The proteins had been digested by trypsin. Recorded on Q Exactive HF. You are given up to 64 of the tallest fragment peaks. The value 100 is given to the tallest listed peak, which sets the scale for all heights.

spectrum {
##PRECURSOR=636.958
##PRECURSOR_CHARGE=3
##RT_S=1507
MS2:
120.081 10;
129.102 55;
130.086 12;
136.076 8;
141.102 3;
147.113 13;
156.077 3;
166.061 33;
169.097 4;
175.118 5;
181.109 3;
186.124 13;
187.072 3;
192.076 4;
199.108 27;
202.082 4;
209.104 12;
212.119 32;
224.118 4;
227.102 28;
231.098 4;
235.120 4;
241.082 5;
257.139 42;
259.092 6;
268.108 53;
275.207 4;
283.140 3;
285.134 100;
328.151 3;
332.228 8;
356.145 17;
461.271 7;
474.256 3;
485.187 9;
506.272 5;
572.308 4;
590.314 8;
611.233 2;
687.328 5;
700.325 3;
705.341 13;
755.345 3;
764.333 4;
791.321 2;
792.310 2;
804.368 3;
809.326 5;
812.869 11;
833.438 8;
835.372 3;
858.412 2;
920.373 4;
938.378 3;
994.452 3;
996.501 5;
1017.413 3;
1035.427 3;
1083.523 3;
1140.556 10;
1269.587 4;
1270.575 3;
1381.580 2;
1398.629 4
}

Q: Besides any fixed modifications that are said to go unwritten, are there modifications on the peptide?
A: None to report.

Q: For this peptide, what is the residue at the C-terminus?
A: K = lysine.

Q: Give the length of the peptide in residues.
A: Residues: 16.

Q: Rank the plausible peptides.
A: FHPEEEGSYKDEEGKK
Chance of being right: 0.99

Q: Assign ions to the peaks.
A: 285.13 (b2+) | 129.10 (y1-H2O+) | 257.14 (a2+) | 227.10 (int. PE) | 199.11 (int. PE-CO) | 356.15 (int. PEE) | 705.34 (y6+) | 147.11 (y1+) | 186.12 (int. GK) | 130.09 (y1-NH3+) | 812.87 (y14++) | 120.08 (F immonium) | 1140.56 (y10+) | 485.19 (int. PEEE) | 136.08 (Y immonium) | 332.23 (y3+) | 590.31 (y5+) | 833.44 (y7+) | 461.27 (y4+) | 259.09 (int. EE) | 687.33 (y6-H2O+) | 996.50 (y8+) | 809.33 (b14-NH3++) | 241.08 (int. EE-H2O) | 275.21 (y2+) | 1398.63 (y12+) | 572.31 (y5-H2O+) | 235.12 (int. HP) | 231.10 (int. EE-CO) | 1269.59 (y11+) | 755.35 (y13-H2O++) | 1083.52 (y9+) | 187.07 (int. EG)

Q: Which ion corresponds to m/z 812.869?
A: The peak at m/z 812.869 belongs to y14++, i.e. the last 14 residues (PEEEGSYKDEEGKK), charge 2+.

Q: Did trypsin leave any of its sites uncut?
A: 2 in total, after K10 and K15.

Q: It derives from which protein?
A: Phosphoglycerate kinase (ALT_8217, A0AAN4TDT7, Aspergillus lentulus), residues 124 to 139 (not unique: other genes encoding it, 2).

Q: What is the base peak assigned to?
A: m/z 285.134 is due to b2+, that is, the first 2 residues (FH), charge 1+.